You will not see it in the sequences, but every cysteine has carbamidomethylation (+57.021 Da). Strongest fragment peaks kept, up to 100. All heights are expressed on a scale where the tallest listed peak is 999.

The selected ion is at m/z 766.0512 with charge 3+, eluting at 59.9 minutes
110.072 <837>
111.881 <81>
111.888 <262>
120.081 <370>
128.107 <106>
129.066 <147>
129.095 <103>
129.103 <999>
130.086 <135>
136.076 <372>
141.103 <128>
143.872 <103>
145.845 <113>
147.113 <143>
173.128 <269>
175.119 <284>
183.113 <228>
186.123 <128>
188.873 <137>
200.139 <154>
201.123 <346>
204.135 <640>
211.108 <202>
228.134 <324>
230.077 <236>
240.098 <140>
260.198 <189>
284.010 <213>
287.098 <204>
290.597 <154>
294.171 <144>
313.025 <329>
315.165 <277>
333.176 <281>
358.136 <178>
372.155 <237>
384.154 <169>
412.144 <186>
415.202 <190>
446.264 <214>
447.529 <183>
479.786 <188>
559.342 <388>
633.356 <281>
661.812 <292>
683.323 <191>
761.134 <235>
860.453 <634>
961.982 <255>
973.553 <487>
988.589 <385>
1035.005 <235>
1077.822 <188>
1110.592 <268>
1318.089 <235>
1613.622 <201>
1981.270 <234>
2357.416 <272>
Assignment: LNEQYEHASIHLWDLLEGK at M+1
Confidence: 0.90
Modifications: none
Cleavages seen: 9 of 18
From protein: Caprin-1 (CAPRIN1, Q14444)
Taxon: Homo sapiens
Neutral mass: 2295.132 Da (M+1 peak)
Stretches of unproven order: L1-N2, E3-I10, W13-D14
Assignments:
110.072: H immonium
129.103: y1-H2O
130.086: y1-NH3
136.076: Y immonium
147.113: y1
186.123: y2-H2O
200.139: a2
204.135: y2
211.108: b2-NH3
228.134: b2
315.165: y3-H2O
333.176: y3
446.264: y4
559.342: y5
661.812: b11^2
860.453: y7
1110.592: y9

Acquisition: The material is from Homo sapiens. The proteins had been digested by trypsin. Method used for fragmentation: HCD.